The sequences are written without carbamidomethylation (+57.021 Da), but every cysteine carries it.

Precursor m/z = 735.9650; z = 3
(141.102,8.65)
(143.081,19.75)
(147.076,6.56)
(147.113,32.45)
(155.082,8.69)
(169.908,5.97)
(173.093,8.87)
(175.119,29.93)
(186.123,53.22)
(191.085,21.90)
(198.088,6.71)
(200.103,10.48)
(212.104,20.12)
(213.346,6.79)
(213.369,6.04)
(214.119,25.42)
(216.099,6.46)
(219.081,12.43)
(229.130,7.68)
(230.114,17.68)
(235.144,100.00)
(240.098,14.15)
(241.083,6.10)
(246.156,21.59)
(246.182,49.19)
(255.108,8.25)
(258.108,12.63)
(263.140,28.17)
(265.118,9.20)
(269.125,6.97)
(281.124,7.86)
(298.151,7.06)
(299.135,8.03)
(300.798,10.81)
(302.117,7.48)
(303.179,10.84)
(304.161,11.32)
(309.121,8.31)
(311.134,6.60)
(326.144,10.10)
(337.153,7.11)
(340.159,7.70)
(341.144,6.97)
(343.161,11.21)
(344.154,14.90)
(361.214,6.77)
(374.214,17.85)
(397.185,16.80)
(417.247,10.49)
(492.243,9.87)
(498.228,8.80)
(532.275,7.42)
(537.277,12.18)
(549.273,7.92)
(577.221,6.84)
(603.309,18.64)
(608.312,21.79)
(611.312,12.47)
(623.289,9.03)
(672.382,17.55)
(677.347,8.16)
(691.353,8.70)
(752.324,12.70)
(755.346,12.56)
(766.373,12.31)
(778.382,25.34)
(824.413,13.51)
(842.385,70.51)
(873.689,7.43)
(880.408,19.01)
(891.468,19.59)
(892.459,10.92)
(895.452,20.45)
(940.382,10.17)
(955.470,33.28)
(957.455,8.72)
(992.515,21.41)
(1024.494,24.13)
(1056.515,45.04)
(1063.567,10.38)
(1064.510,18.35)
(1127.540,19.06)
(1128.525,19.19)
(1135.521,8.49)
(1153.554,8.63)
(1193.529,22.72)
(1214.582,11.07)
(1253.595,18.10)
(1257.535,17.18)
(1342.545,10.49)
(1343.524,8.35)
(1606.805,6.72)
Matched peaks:
147.11	y1
246.18	y2
361.21	y3
492.24	y4
623.29	y5
752.32	y6
1342.55	y11
263.14	b2
235.14	a2
Match: VYEGMM(ox)HSSCQQEMMDVK, tentative / VYEGM(ox)MHSSCQQEMMDVK, tentative
Organism: Rattus norvegicus
Measured neutral mass: 2204.873 Da

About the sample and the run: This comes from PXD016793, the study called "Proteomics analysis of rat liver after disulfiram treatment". The sample was obtained from Rattus norvegicus. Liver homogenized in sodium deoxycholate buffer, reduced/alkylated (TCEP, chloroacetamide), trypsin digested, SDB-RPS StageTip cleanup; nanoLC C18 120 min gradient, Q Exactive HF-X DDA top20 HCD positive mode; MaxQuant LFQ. Sample details: strain: Sprague-Dawley; material: liver; treatment: disulfiram; dose: 100 mg/kg body weight; medium: standard diet; time: 12 weeks. The protease here was trypsin. Fragment ions were generated by HCD.